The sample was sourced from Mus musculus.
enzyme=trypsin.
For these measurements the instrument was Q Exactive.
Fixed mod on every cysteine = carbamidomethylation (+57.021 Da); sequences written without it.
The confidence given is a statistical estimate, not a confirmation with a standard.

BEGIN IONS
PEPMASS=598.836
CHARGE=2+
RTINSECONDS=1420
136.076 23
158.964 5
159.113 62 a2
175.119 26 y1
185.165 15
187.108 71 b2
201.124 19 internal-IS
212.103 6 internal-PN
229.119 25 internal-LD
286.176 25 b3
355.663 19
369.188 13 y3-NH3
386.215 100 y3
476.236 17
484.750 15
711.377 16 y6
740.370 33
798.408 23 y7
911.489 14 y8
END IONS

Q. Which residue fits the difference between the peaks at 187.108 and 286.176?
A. Peak-to-peak difference 99.068; matches valine (V), residue mass 99.068.

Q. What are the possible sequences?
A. SVVISPLDPNR, 0.99

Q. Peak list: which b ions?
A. b2 and b3.

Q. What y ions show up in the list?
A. y1, y3, y6, y7 and y8.

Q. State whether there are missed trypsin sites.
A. No.

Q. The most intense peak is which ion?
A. That's y3 at m/z 386.215, in other words the last 3 residues (PNR), charge 1+.